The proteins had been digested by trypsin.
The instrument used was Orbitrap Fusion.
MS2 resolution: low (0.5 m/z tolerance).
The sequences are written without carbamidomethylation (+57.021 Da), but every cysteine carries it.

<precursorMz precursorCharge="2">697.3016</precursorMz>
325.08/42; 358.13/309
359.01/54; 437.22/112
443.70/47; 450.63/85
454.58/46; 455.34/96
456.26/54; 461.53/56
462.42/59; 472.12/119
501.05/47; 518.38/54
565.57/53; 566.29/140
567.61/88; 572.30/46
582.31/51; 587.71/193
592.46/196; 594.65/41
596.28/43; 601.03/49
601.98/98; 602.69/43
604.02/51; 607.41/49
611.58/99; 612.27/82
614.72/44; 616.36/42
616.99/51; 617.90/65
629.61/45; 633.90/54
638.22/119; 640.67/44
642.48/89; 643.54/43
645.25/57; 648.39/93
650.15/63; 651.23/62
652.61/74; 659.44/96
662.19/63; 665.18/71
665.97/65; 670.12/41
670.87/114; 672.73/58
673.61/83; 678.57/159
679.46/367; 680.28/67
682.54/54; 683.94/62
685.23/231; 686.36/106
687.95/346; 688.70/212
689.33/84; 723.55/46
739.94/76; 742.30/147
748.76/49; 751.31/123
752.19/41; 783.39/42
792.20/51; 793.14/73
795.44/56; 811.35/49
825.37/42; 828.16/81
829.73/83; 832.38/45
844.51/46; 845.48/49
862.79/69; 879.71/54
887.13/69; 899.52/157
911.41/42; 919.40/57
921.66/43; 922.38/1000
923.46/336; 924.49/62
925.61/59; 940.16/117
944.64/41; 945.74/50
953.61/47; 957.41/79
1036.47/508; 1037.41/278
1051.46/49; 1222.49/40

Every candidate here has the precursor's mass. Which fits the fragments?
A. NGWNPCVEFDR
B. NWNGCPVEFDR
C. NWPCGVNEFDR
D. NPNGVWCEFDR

Option A. Series b and y, matched ions: 15 for A, 9 for B, 6 for C and 6 for D.

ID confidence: 99%
What each peak is: {"358.13": "b3", "359.01": "b3+i", "437.22": "y3", "472.12": "b4", "566.29": "y4", "648.39": "y5-NH3", "687.95": "precursor-H2O^2", "811.35": "b7-NH3", "825.37": "y6", "922.38": "y7", "923.46": "y7+i", "957.41": "b8", "1036.47": "y8", "1037.41": "y8+i", "1222.49": "y9"}